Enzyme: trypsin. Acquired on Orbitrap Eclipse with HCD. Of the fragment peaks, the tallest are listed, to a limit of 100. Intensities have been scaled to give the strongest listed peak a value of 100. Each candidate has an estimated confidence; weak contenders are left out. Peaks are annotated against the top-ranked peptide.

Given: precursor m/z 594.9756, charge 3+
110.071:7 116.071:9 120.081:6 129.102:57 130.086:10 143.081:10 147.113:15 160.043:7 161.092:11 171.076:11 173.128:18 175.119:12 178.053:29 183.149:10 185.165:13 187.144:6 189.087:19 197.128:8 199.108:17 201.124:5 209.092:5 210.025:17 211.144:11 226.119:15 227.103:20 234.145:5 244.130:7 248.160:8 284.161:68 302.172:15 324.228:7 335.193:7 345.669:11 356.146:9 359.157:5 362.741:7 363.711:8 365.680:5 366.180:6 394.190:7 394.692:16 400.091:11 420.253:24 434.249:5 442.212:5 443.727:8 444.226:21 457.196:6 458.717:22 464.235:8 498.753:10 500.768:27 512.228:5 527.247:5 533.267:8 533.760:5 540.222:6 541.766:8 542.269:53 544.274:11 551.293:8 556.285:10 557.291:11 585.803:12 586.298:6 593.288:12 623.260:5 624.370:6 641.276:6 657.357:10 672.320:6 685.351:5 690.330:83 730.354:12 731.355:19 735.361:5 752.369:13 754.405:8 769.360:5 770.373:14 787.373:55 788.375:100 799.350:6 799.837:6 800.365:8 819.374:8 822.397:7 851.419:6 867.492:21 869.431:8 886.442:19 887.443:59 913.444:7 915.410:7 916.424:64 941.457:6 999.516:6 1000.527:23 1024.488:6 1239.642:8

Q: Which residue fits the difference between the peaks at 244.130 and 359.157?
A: The observed gap, 115.027, agrees with the residue mass of aspartate (D), 115.027.

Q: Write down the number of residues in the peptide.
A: Number of residues: 16.

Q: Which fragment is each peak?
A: y(1) +K 147.113, y(2) +S 234.145, y(3) +T 335.193, y(4) +E 464.235, y(6) +PE 690.330, y(6)(2+) 345.669, y(7) +E 819.374, y(8) +P 916.424, y(8)(2+) 458.717, y(11) +PLL 1239.642, b(2) +DK 244.130, b(3) +D 359.157, b(5) +GK 544.274, b(7) +PL 754.405, b(8) +L 867.492, b(8)(2+) 434.249, y(1)-H2O 129.102, y(1)-NH3 130.086, y(6)-H2O 672.320, b(2)-H2O 226.119, b(2)-NH3 227.103, b(3)-H2O(2+) 171.076, b(5)-NH3 527.247, internal-PLL 324.228, internal-EPE 356.146, internal-PEET 457.196

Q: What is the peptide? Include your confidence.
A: DKDGKPLLPEPEETSK
Est. probability: 99%

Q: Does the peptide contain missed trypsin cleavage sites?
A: Missed cleavage count: 1; located after K2.

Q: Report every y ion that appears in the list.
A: y1, y2, y3, y4, y6, y7, y8 and y11.

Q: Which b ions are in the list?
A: b2, b3, b5, b7 and b8.

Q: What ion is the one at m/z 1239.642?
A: The peak at m/z 1239.642 comes from y(11), that is, the last 11 residues (PLLPEPEETSK), charge 1+.